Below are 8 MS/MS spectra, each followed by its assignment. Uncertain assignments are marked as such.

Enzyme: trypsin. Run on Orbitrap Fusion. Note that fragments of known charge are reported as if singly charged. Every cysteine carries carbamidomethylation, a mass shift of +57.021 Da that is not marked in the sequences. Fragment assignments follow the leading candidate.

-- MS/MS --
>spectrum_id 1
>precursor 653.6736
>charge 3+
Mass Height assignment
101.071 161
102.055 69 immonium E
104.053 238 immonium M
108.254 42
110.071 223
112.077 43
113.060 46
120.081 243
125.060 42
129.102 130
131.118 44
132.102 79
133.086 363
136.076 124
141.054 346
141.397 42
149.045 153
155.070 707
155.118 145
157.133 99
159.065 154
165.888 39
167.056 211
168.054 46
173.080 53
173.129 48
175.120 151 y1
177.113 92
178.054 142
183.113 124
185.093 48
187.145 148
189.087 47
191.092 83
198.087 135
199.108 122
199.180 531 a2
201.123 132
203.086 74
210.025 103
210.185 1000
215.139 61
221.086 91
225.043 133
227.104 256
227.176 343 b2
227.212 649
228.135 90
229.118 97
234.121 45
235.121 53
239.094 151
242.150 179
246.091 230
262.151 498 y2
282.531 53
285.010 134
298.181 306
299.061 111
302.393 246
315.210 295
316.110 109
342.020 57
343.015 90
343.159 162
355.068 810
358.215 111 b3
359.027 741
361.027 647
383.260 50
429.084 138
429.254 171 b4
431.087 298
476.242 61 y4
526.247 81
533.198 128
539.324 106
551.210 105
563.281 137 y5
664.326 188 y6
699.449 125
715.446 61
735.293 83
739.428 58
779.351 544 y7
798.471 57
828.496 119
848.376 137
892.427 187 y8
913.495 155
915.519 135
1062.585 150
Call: LLMAIGEPELLDTSVDSR (confident)
Modifications: none | Precursor neutral mass: 1957.999 Da

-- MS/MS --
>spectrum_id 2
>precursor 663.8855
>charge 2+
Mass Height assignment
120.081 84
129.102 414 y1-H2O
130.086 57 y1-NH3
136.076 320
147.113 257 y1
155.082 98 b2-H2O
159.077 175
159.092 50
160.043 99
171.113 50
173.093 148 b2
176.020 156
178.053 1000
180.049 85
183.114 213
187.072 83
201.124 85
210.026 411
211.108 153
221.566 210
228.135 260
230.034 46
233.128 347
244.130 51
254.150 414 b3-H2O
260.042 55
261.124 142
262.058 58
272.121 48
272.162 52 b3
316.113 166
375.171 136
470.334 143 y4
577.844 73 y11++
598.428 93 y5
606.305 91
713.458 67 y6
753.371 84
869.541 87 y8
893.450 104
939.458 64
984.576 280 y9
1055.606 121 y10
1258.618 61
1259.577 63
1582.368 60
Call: ATVADGVDKPLLK (confident)
Modifications: none | Precursor neutral mass: 1325.756 Da

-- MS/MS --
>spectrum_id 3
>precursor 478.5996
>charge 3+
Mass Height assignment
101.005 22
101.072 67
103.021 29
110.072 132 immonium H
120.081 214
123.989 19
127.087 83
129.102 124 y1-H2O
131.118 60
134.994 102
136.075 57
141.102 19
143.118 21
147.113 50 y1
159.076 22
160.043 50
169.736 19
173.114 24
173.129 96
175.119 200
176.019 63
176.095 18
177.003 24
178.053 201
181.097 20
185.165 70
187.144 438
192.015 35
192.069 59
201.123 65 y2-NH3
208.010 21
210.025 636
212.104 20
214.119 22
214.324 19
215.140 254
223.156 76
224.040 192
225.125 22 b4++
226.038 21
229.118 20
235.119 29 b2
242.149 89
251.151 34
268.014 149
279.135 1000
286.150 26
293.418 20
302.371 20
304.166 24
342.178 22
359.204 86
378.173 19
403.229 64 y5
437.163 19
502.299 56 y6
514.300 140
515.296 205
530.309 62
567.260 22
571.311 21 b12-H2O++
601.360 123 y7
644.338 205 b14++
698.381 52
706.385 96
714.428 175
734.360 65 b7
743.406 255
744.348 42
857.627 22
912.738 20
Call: HPTLGNNVVVGAGAK (fairly confident)
Modifications: none | Precursor neutral mass: 1432.777 Da

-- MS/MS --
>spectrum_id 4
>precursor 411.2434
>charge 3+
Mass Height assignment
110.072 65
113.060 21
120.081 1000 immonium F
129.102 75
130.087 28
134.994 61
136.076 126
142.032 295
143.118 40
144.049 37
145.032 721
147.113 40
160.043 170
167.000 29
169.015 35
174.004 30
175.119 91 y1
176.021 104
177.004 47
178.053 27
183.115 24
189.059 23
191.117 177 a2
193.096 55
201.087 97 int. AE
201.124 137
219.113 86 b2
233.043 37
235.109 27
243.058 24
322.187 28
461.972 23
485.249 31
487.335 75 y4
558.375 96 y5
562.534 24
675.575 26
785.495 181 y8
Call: FAEVGGLAALKR (fairly confident)
Modifications: none | Precursor neutral mass: 1230.708 Da

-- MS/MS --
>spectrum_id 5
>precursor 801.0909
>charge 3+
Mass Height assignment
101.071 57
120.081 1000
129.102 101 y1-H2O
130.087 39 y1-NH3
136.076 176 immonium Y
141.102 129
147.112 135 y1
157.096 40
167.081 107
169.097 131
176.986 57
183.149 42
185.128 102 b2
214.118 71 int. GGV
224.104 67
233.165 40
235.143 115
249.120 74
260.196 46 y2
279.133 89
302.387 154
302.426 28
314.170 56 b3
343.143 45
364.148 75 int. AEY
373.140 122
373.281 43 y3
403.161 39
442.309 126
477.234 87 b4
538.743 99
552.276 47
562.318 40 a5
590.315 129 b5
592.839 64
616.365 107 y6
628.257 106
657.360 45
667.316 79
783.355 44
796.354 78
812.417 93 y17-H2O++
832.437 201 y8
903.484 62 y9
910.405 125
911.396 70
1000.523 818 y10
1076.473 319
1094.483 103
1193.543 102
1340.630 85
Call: LAEYLIGGVAADDLPASEGADILK (fairly confident)
Modifications: none | Precursor neutral mass: 2400.251 Da

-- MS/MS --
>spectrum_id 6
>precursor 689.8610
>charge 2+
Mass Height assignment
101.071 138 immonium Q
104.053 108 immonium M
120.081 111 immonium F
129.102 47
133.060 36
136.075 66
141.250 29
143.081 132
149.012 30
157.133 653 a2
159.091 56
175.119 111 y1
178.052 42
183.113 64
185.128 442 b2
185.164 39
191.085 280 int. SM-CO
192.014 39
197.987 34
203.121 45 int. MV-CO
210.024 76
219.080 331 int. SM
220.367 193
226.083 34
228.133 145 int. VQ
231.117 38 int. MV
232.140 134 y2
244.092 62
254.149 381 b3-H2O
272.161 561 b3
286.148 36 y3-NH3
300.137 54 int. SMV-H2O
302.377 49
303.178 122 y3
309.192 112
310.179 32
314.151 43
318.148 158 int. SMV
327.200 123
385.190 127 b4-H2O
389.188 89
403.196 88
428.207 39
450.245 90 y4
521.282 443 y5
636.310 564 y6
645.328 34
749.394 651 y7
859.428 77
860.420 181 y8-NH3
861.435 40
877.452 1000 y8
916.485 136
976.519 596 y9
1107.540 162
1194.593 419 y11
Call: ALSMVQLDAFAGR (confident)
Modifications: none | Precursor neutral mass: 1377.707 Da

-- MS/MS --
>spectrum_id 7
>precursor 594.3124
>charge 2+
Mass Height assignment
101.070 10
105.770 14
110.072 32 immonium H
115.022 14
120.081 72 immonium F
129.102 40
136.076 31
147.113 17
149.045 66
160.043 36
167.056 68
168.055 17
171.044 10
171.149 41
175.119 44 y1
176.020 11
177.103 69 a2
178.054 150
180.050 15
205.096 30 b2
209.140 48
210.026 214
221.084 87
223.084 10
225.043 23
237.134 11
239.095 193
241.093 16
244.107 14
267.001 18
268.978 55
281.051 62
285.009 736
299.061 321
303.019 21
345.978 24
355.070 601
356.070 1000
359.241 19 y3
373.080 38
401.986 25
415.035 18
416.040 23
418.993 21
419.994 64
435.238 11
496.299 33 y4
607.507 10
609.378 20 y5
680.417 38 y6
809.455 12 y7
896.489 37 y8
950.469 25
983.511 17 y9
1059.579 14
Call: GFSSEAIHALR (fairly confident)
Modifications: none | Precursor neutral mass: 1186.610 Da

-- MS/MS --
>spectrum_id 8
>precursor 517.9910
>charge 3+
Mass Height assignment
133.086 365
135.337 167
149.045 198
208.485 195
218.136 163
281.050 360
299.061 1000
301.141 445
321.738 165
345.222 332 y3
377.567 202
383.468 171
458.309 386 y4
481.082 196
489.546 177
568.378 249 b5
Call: KQIVVVAENLLGLR (tentative)
Precursor neutral mass: 1550.951 Da